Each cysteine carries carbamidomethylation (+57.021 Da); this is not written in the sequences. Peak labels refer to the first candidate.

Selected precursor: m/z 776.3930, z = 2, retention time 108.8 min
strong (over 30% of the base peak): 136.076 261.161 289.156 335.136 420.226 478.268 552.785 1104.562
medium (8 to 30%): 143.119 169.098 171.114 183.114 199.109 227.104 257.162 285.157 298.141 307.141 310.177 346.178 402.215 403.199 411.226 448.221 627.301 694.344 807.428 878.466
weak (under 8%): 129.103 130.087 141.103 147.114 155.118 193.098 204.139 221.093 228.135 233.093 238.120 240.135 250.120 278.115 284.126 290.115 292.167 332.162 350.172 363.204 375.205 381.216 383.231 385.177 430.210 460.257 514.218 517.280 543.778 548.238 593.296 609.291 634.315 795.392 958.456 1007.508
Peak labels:
mz,ion
129.103,y(1)-H2O
130.087,y(1)-NH3
136.076,immonium Y
141.103,int(PA-CO)
143.119,a(2)
147.114,y(1)
169.098,int(PA)
171.114,b(2)
193.098,int(GY-CO)
199.109,int(PE-CO)
221.093,int(GY)
227.104,int(PE)
228.135,b(3)
257.162,a(4)
278.115,int(GGY)
284.126,int(DPA)
285.157,b(4)
292.167,y(2)-H2O
298.141,int(PEA)
310.177,y(2)
332.162,int(PAY)
363.204,y(3)-H2O
381.216,y(3)
411.226,int(PEAI)
420.226,a(5)
430.210,b(5)-H2O
448.221,b(5)
460.257,y(4)-H2O
478.268,y(4)
543.778,y(10)-H2O++
552.785,y(10)++
593.296,y(5)
627.301,int(PEAITD)
634.315,y(11)++
694.344,y(6)
807.428,y(7)
878.466,y(8)
1007.508,y(9)
1104.562,y(10)
Candidate: GLGGYPEAITDPAYK
Certainty: 99%
Modified residues: none; Elemental formula: C71H106N16O23; Monoisotopic mass: 1550.7617 Da; Mass error: +6.3 ppm; Protein match: Carbamoyl-phosphate synthase [ammonia], mitochondrial (CPS1, P31327); Position in protein: 76-90; Neutral mass: 1550.771 Da

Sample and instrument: The sample was obtained from Homo sapiens. Precursor fragmentation: HCD.